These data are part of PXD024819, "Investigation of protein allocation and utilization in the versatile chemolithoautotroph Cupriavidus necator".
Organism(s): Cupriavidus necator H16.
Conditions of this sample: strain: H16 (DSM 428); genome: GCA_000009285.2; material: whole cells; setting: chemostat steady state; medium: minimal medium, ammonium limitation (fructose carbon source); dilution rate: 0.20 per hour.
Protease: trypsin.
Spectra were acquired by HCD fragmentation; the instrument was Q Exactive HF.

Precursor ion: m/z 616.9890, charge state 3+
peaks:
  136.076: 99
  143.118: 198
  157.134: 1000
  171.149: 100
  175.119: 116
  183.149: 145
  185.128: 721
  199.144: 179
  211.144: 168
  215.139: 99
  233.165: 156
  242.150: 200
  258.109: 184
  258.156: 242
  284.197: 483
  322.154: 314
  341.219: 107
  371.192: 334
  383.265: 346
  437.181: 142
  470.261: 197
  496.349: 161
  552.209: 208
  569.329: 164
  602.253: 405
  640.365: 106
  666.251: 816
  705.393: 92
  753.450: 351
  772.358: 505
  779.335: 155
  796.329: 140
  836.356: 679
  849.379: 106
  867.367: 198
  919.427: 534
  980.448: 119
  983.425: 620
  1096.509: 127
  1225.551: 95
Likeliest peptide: AIVVIQEIFGINDDM[Oxidation]R
ID confidence: near certain
Chemical formula: C81H133N21O26S; Calculated mass: 1847.9451 Da; Error: +0.0 ppm; Matched intensity: 84%; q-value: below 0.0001; Protein: Dienelactone hydrolase family protein (H16_A2215, Q0K9K9); Location: 29-44; Organism: Cupriavidus necator; Order not fixed by the main ion series: A1-I2
Peak identities: 157.134 = a2+, 666.251 = y5+, 185.128 = b2+, 836.356 = y7+, 983.425 = y8+, 919.427 = y8-CH4SO+, 772.358 = y7-CH4SO+, 284.197 = b3+, 602.253 = y5-CH4SO+, 753.450 = b7+, 383.265 = b4+, 371.192 = IQE internal, 322.154 = y2+, 258.156 = y2-CH4SO+, 552.209 = y4+, 242.150 = IQ internal, 470.261 = VIQE internal, 258.109 = QE internal, 199.144 = VV internal, 496.349 = b5+, 779.335 = y6+, 437.181 = y3+, 1096.509 = y9+, 175.119 = y1+, 341.219 = VIQ internal, 171.149 = VV-CO internal, 1225.551 = y10+